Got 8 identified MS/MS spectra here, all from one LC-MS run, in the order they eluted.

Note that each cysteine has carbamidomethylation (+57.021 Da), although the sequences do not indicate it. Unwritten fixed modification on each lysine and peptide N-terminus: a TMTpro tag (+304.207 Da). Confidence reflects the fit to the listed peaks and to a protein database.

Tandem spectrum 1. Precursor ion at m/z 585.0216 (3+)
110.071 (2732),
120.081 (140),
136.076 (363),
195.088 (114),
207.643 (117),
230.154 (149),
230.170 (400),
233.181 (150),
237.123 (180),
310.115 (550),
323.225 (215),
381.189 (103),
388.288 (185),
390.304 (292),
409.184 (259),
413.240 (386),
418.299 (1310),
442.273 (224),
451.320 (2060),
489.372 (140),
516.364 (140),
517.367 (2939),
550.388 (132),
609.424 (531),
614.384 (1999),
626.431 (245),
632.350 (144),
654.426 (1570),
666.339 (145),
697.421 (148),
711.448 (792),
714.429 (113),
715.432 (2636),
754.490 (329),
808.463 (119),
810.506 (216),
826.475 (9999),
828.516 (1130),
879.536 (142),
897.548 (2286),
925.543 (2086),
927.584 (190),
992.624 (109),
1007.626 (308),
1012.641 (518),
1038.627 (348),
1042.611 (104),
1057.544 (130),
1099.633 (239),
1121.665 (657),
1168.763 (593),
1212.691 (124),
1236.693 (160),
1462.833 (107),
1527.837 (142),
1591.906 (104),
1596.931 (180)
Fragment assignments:
m/z 451.320: y1+
m/z 614.384: y2+
m/z 715.432: y3+
m/z 828.516: y4+
m/z 927.584: y5+
m/z 1042.611: y6+
m/z 1099.633: y7+
m/z 1236.693: y8+
m/z 418.299: b1+
m/z 517.367: b2+
m/z 654.426: b3+
m/z 711.448: b4+
m/z 826.475: b5+
m/z 925.543: b6+
m/z 1038.627: b7+
m/z 697.421: y3-H2O+
m/z 810.506: y4-H2O+
m/z 808.463: b5-H2O+
m/z 1121.665: b8-H2O+
m/z 390.304: a1+
m/z 489.372: a2+
m/z 626.431: a3+
m/z 897.548: a6+
m/z 195.088: internal HG
m/z 310.115: internal HGD
m/z 409.184: internal VHGD
m/z 110.071: Imm-H
m/z 136.076: Imm-Y
Proposed sequence: IVHGDVLTYK
Conf.: 99%
Lower-ranked matches: n/a
Calculated monoisotopic mass: 1752.0431 Da
Matched intensity: 85%
Protein match: Dimethyladenosine transferase 1, mitochondrial (Tfb1m, Q811P6)
Protein positions: 107-116
Taxon: Rattus norvegicus

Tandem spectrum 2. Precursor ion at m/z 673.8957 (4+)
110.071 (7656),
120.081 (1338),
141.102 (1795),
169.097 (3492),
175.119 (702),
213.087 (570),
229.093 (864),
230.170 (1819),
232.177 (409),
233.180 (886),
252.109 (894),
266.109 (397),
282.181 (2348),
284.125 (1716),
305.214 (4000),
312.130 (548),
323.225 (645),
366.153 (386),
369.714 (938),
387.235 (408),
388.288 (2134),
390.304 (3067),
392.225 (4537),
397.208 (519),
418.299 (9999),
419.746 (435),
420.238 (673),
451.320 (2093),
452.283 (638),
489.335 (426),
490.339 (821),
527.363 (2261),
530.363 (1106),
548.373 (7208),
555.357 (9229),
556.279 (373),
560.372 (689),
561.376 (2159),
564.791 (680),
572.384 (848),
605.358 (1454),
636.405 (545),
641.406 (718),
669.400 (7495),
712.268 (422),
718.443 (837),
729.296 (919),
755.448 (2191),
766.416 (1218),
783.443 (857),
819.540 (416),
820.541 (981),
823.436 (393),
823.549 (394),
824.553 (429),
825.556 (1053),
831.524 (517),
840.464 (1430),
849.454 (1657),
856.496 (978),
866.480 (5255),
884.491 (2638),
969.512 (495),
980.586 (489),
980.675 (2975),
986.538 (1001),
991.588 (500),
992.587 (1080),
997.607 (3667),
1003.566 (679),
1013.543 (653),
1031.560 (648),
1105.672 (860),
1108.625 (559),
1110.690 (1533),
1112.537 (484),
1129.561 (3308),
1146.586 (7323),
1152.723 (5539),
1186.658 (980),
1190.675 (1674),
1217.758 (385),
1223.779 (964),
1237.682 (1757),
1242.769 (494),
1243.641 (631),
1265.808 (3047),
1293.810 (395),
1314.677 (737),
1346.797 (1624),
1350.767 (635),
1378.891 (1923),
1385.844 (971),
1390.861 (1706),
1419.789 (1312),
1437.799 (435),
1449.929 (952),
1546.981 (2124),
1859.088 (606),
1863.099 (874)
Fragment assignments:
m/z 451.320: y1+
m/z 548.373: y2+
m/z 980.675: y3+
m/z 1152.723: y5+
m/z 1265.808: y6+
m/z 1378.891: y7+
m/z 1449.929: y8+
m/z 1546.981: y9+
m/z 418.299: b1+
m/z 555.357: b2+
m/z 669.400: b3+
m/z 783.443: b4+
m/z 392.225: b4++
m/z 884.491: b5+
m/z 1031.560: b6+
m/z 1146.586: b7+
m/z 1243.641: b8+
m/z 1314.677: b9+
m/z 530.363: y2-H2O+
m/z 766.416: b4-NH3+
m/z 866.480: b5-H2O+
m/z 1013.543: b6-H2O+
m/z 1129.561: b7-NH3+
m/z 564.791: b7-H2O++
m/z 390.304: a1+
m/z 527.363: a2+
m/z 641.406: a3+
m/z 755.448: a4+
m/z 856.496: a5+
m/z 1003.566: a6+
m/z 141.102: internal PA-CO
m/z 169.097: internal PA
m/z 213.087: internal DP
m/z 229.093: internal NN
m/z 252.109: internal HN
m/z 282.181: internal PAL
m/z 284.125: internal DPA
m/z 366.153: internal HNN
m/z 397.208: internal DPAL
m/z 452.283: internal PALIG
m/z 605.358: internal GDK
m/z 718.443: internal IGDK
m/z 110.071: Imm-H
m/z 120.081: Imm-F
m/z 305.214: intact tag
Proposed sequence: IHNNTFDPALIGDKPK
Conf.: 99%
Lower-ranked matches: n/a
Calculated monoisotopic mass: 2691.5530 Da
Matched intensity: 71%
Protein match: MAP kinase-activating death domain protein (Madd, O08873)
Protein positions: 565-580
Taxon: Rattus norvegicus

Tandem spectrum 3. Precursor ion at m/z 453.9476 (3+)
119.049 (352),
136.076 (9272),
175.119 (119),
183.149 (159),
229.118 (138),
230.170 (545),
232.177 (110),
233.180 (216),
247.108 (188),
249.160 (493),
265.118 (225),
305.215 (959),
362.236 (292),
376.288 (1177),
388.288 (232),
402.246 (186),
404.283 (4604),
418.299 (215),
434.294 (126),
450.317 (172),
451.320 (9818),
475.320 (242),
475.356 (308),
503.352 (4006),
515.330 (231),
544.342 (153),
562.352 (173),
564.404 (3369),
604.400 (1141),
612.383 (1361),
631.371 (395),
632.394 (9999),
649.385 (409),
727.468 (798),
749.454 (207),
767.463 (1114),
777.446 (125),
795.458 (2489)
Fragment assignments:
m/z 175.119: y1+
m/z 402.246: y3+
m/z 515.330: y4+
m/z 612.383: y5+
m/z 362.236: b1+
m/z 475.320: b2+
m/z 562.352: b3+
m/z 649.385: b4+
m/z 544.342: b3-H2O+
m/z 631.371: b4-H2O+
m/z 305.215: intact tag
Proposed sequence: GISSVPINLR
Conf.: 90%
Lower-ranked matches: n/a
Calculated monoisotopic mass: 1358.8206 Da
Matched intensity: 8%
Protein match: Dynamin-3 (Dnm3, Q08877)
Protein positions: 114-123
Taxon: Rattus norvegicus

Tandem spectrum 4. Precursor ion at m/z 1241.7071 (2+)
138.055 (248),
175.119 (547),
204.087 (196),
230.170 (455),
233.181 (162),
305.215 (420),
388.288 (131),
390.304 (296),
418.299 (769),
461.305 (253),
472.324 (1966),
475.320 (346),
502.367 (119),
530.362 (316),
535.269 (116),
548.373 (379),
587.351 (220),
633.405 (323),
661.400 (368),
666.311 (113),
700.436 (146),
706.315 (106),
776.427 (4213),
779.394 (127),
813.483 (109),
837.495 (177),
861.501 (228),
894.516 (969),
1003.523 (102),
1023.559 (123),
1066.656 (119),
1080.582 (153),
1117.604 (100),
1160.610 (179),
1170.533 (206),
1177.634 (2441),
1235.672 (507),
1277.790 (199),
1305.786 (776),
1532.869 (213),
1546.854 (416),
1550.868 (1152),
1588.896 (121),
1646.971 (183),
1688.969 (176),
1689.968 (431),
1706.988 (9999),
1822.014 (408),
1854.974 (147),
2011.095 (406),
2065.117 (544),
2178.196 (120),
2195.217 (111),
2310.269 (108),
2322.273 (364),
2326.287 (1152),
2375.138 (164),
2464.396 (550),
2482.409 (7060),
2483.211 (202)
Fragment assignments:
m/z 175.119: y1+
m/z 472.324: y4+
m/z 587.351: y5+
m/z 700.436: y6+
m/z 837.495: y7+
m/z 894.516: y8+
m/z 1023.559: y9+
m/z 1080.582: y10+
m/z 1177.634: y11+
m/z 1706.988: y13+
m/z 1822.014: y14+
m/z 2065.117: y16+
m/z 418.299: b1+
m/z 475.320: b2+
m/z 661.400: b3+
m/z 776.427: b4+
m/z 1305.786: b6+
m/z 1588.896: b9+
m/z 2011.095: b13+
m/z 2195.217: b15+
m/z 1160.610: y11-NH3+
m/z 1688.969: y13-H2O+
m/z 1689.968: y13-NH3+
m/z 2178.196: b15-NH3+
m/z 390.304: a1+
m/z 633.405: a3+
m/z 1277.790: a6+
m/z 2482.409: p+
m/z 502.367: internal PK-CO
m/z 530.362: internal PK
m/z 813.483: internal PKPGE
m/z 305.215: intact tag
Proposed sequence: LGWDPKPGEGHLDALLR
Conf.: 99%
Lower-ranked matches: n/a
Calculated monoisotopic mass: 2481.3989 Da
Matched intensity: 81%
Protein match: Aminopeptidase (Npepps, F1M9V7)
Protein positions: 691-707
Taxon: Rattus norvegicus

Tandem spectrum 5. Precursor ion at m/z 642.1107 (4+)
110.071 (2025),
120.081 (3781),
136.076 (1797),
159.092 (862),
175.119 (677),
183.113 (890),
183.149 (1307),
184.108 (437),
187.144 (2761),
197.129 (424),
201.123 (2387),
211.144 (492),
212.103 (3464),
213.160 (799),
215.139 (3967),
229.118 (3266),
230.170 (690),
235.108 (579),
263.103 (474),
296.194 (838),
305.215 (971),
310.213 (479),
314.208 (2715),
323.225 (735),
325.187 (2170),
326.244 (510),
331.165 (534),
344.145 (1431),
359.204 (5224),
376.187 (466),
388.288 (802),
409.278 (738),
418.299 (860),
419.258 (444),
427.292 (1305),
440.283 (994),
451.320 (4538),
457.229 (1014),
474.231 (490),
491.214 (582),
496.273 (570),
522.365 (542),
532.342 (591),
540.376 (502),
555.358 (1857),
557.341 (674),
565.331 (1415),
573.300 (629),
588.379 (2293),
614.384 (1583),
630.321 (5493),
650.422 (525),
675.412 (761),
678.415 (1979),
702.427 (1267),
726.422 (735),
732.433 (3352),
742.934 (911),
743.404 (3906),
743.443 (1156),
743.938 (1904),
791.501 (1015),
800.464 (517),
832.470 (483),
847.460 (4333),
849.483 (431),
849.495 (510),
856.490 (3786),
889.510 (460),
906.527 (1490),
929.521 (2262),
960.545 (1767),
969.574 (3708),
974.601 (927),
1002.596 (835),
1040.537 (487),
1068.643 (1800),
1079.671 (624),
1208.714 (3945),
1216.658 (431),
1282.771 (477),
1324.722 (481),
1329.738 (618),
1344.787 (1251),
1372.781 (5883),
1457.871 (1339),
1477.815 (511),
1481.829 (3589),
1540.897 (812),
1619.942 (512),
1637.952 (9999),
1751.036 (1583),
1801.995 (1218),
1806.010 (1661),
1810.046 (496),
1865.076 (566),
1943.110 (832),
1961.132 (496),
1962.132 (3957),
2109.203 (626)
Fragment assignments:
m/z 451.320: y1+
m/z 588.379: y2+
m/z 675.412: y3+
m/z 732.433: y4+
m/z 847.460: y5+
m/z 960.545: y6+
m/z 418.299: b1+
m/z 1329.738: b9+
m/z 110.071: Imm-H
m/z 120.081: Imm-F
m/z 136.076: Imm-Y
m/z 305.215: intact tag
Proposed sequence: LDLDFPNLPYLIDGSHK
Conf.: 99%
Lower-ranked matches: n/a
Calculated monoisotopic mass: 2564.4136 Da
Matched intensity: 17%
Protein match: Glutathione S-transferase (Gstm6, F7F2N4)
Protein positions: 53-69
Taxon: Rattus norvegicus

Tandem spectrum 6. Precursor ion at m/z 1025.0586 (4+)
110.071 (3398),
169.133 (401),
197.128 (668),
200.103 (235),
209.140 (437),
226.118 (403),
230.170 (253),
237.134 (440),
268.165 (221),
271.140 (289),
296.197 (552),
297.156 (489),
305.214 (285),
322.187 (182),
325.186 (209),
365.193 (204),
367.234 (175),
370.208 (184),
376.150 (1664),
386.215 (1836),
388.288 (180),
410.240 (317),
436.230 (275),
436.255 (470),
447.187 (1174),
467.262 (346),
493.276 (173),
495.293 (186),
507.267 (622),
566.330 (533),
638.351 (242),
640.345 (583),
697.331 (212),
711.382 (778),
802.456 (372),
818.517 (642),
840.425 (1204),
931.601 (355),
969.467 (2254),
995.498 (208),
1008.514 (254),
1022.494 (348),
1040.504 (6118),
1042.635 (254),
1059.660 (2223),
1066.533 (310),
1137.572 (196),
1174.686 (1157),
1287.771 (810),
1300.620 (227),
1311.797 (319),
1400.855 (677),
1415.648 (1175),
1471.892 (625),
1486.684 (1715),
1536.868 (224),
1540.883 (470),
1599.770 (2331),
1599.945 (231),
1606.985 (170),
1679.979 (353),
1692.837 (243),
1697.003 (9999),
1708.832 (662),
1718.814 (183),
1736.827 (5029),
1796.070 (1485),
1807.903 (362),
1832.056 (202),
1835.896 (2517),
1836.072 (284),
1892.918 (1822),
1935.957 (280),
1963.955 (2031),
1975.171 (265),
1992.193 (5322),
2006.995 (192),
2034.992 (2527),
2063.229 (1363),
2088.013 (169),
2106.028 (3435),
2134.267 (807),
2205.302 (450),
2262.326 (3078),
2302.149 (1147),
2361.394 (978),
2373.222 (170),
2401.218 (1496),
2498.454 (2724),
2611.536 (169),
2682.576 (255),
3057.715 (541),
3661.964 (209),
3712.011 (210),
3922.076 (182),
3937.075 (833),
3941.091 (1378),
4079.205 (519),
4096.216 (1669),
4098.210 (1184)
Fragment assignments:
m/z 386.215: y4+
m/z 818.517: y5+
m/z 931.601: y6+
m/z 1059.660: y7+
m/z 1174.686: y8+
m/z 1287.771: y9+
m/z 1400.855: y10+
m/z 1471.892: y11+
m/z 1599.945: y12+
m/z 1697.003: y13+
m/z 1796.070: y14+
m/z 1992.193: y16+
m/z 2063.229: y17+
m/z 2134.267: y18+
m/z 2205.302: y19+
m/z 2262.326: y20+
m/z 2361.394: y21+
m/z 2498.454: y22+
m/z 2611.536: y23+
m/z 2682.576: y24+
m/z 3057.715: y27+
m/z 3661.964: y33+
m/z 436.255: b1+
m/z 493.276: b2+
m/z 640.345: b3+
m/z 711.382: b4+
m/z 840.425: b5+
m/z 969.467: b6+
m/z 1040.504: b7+
m/z 1300.620: b9+
m/z 1415.648: b10+
m/z 1486.684: b11+
m/z 1599.770: b12+
m/z 1736.827: b13+
m/z 1835.896: b14+
m/z 1892.918: b15+
m/z 1963.955: b16+
m/z 2034.992: b17+
m/z 2106.028: b18+
m/z 2302.149: b20+
m/z 2401.218: b21+
m/z 3712.011: b30+
m/z 1042.635: y7-NH3+
m/z 1679.979: y13-NH3+
m/z 1975.171: y16-NH3+
m/z 1022.494: b7-H2O+
m/z 1718.814: b13-H2O+
m/z 2088.013: b18-H2O+
m/z 1708.832: a13+
m/z 1807.903: a14+
m/z 1935.957: a16+
m/z 2006.995: a17+
m/z 2373.222: a21+
m/z 169.133: internal PV-CO
m/z 197.128: internal PV
m/z 200.103: internal QA
m/z 209.140: internal HV-CO
m/z 226.118: internal PQ
m/z 237.134: internal HV
m/z 268.165: internal APV
m/z 271.140: internal GAAA
m/z 296.197: internal PVV
m/z 297.156: internal PQA
m/z 322.187: internal AIH
m/z 325.186: internal VPQ
m/z 365.193: internal HVGA
m/z 367.234: internal APVV
m/z 376.150: internal PYD
m/z 410.240: internal PQAL
m/z 447.187: internal APYD
m/z 638.351: internal PQALID
m/z 697.331: internal PYDAIH
m/z 110.071: Imm-H
m/z 305.214: intact tag
Proposed sequence: MGFAEEAPYDAIHVGAAAPVVPQALIDQLKPGGR
Conf.: 99%
Lower-ranked matches: n/a
Calculated monoisotopic mass: 4096.2065 Da
Matched intensity: 88%
Protein match: Protein-L-isoaspartate(D-aspartate) O-methyltransferase (Pcmt1, P22062)
Protein positions: 145-178
Taxon: Rattus norvegicus

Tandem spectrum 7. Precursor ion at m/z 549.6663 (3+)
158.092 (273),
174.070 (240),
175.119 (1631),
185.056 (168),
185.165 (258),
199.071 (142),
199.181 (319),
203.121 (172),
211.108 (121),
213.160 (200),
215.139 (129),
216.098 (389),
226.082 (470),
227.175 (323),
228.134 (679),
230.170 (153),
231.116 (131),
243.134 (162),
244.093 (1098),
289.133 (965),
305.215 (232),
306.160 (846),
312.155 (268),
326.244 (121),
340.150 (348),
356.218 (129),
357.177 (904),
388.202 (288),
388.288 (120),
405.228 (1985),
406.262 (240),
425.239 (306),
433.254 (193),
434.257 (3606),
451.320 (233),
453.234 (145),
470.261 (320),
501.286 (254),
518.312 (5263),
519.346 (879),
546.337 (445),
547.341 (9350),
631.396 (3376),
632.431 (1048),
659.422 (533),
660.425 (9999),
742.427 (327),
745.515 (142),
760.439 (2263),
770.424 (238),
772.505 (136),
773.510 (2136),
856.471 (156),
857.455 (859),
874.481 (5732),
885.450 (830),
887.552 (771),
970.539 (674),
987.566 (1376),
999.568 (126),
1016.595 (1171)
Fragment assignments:
m/z 175.119: y1+
m/z 306.160: y2+
m/z 405.228: y3+
m/z 518.312: y4+
m/z 631.396: y5+
m/z 760.439: y6+
m/z 874.481: y7+
m/z 987.566: y8+
m/z 434.257: b1+
m/z 547.341: b2+
m/z 660.425: b3+
m/z 773.510: b4+
m/z 887.552: b5+
m/z 1016.595: b6+
m/z 158.092: y1-NH3+
m/z 289.133: y2-NH3+
m/z 388.202: y3-NH3+
m/z 501.286: y4-NH3+
m/z 742.427: y6-H2O+
m/z 856.471: y7-H2O+
m/z 857.455: y7-NH3+
m/z 970.539: y8-NH3+
m/z 999.568: b6-NH3+
m/z 406.262: a1+
m/z 519.346: a2+
m/z 632.431: a3+
m/z 745.515: a4+
m/z 185.165: internal LV-CO
m/z 199.181: internal LI-CO
m/z 203.121: internal VM-CO
m/z 213.160: internal LV
m/z 215.139: internal EI-CO
m/z 216.098: internal NE-CO
m/z 226.082: internal NE-H2O
m/z 227.175: internal LI
m/z 228.134: internal IN
m/z 231.116: internal VM
m/z 243.134: internal EI
m/z 244.093: internal NE
m/z 326.244: internal ILV
m/z 356.218: internal EIL
m/z 357.177: internal INE
m/z 470.261: internal IINE
m/z 305.215: intact tag
Proposed sequence: ELIINEILVMR
Conf.: 99%
Lower-ranked matches: n/a
Calculated monoisotopic mass: 1645.9762 Da
Matched intensity: 93%

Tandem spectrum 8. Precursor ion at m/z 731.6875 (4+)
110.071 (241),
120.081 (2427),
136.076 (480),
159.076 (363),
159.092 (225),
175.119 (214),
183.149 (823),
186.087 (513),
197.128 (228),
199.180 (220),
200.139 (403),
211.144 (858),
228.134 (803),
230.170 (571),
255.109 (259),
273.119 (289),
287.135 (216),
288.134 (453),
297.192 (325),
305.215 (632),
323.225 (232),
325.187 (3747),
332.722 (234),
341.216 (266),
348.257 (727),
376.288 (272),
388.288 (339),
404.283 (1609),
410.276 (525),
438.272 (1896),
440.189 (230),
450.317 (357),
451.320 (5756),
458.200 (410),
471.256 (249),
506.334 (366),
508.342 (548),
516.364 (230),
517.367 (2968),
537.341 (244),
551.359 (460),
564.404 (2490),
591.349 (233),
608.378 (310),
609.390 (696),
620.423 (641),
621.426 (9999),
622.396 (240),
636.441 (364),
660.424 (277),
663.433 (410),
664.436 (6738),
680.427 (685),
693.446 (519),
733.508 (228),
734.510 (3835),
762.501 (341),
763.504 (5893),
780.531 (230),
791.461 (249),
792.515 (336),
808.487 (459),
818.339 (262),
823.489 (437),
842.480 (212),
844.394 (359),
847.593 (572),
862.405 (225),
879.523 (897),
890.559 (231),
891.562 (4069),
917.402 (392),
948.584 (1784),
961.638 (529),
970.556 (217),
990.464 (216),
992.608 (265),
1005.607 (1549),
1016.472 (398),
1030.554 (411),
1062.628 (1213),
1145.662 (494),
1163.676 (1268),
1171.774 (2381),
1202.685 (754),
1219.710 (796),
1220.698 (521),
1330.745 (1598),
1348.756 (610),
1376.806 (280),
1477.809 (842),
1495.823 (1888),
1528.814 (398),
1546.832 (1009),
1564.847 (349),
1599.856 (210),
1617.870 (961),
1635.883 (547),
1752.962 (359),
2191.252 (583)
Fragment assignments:
m/z 451.320: y1+
m/z 564.404: y2+
m/z 621.426: y3+
m/z 734.510: y4+
m/z 847.593: y5+
m/z 961.638: y6+
m/z 1171.774: y8+
m/z 404.283: b1+
m/z 517.367: b2+
m/z 664.436: b3+
m/z 763.504: b4+
m/z 891.562: b5+
m/z 948.584: b6+
m/z 1005.607: b7+
m/z 1062.628: b8+
m/z 1163.676: b9+
m/z 1220.698: b10+
m/z 1348.756: b11+
m/z 1495.823: b12+
m/z 1752.962: b15+
m/z 1145.662: b9-H2O+
m/z 1202.685: b10-H2O+
m/z 1330.745: b11-H2O+
m/z 1477.809: b12-H2O+
m/z 1564.847: b13-H2O+
m/z 1635.883: b14-H2O+
m/z 376.288: a1+
m/z 636.441: a3+
m/z 159.076: internal GT
m/z 183.149: internal PL-CO
m/z 186.087: internal QG
m/z 197.128: internal VP
m/z 200.139: internal VQ-CO
m/z 211.144: internal PL
m/z 228.134: internal VQ
m/z 273.119: internal GGGT
m/z 287.135: internal TGQ
m/z 325.187: internal PLN
m/z 341.216: internal LNL
m/z 438.272: internal PLNL
m/z 551.359: internal PLNLI
m/z 608.378: internal PLNLIG
m/z 120.081: Imm-F
m/z 305.215: intact tag
Proposed sequence: VIFVQGGGTGQFSAVPLNLIGLK
Conf.: 99%
Lower-ranked matches: n/a
Calculated monoisotopic mass: 2922.7192 Da
Matched intensity: 77%

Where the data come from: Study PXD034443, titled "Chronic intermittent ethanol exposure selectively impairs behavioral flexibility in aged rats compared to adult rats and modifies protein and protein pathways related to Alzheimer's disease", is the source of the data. Material from Rattus norvegicus was analysed. Digestion protease: trypsin. The measurements were made on Q Exactive HF.